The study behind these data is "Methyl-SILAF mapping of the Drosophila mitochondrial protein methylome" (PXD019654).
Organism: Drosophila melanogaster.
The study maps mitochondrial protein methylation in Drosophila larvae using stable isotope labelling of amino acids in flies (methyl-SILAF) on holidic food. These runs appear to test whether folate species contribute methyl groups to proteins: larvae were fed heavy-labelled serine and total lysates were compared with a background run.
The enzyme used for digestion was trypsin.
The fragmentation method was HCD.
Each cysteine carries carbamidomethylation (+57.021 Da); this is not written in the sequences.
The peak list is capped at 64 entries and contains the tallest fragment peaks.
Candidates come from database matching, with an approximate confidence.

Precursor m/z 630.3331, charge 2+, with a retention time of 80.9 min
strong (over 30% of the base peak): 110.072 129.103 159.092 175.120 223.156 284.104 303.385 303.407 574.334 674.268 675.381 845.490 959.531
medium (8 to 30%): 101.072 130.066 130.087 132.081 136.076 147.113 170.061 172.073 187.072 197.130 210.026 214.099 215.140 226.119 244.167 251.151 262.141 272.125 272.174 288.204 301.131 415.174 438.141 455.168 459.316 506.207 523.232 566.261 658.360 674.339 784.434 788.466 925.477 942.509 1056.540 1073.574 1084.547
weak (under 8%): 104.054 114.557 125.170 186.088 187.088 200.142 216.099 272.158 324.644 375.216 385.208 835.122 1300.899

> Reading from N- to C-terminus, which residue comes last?
R, that is, arginine.

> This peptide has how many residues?
Residues: 11.

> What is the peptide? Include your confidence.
{"WNNGITGTQLR": "99%"}

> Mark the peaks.
175.120 (y1); 288.204 (y2); 574.334 (y5); 675.381 (y6); 788.466 (y7); 845.490 (y8); 959.531 (y9); 1073.574 (y10); 301.131 (b2); 415.174 (b3); 658.360 (y6-NH3); 942.509 (y9-NH3); 1056.540 (y10-NH3); 284.104 (b2-NH3); 455.168 (b4-NH3); 172.073 (int(NG)); 197.130 (int(IT-H2O)); 215.140 (int(IT)); 101.072 (imm(Q)); 159.092 (imm(W))

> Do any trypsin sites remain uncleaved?
It has none.